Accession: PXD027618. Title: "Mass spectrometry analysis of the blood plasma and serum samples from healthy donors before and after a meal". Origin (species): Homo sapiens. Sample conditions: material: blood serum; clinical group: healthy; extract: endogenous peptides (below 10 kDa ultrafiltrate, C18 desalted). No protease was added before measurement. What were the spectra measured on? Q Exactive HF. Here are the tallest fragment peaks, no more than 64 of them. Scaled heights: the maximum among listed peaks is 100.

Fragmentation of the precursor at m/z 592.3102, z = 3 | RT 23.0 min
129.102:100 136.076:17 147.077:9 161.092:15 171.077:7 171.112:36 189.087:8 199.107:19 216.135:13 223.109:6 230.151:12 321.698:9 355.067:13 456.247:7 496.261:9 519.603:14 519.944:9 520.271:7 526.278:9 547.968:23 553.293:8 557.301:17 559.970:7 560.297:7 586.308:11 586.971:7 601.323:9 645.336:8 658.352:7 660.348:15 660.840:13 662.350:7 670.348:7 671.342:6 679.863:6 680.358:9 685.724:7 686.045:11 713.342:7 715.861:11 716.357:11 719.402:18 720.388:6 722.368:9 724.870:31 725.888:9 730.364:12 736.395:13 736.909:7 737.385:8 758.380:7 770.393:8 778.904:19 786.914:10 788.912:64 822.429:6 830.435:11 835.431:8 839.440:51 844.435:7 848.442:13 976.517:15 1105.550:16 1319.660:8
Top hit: PTKETIEQEKRSEIS
Conf.: almost certain, 99%
Mods: none; Molecular formula: C74H127N21O29; Calculated mass: 1773.9109 Da; Error: -1.2 ppm; Bond coverage: 11 of 14; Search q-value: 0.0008; Taxon: Homo sapiens; Measured neutral mass: 1773.909 Da; Residues the ladder does not order: K10-E13
Peak labels:
* 171.112 = a(2)
* 199.107 = b(2)
* 230.151 = internal-TK
* 456.247 = b(4)
* 526.278 = y(13)^3
* 557.301 = b(5)
* 586.308 = prec-H2O^3
* 660.348 = y(11)^2
* 662.350 = b(11)-NH3^2
* 715.861 = y(12)-H2O^2
* 716.357 = y(12)-NH3^2
* 719.402 = y(6)
* 724.870 = y(12)^2
* 770.393 = b(13)-NH3^2
* 778.904 = b(13)^2
* 788.912 = y(13)^2
* 830.435 = y(7)-H2O
* 835.431 = b(14)^2
* 839.440 = y(14)^2
* 848.442 = y(7)
* 976.517 = y(8)
* 1105.550 = y(9)
* 1319.660 = y(11)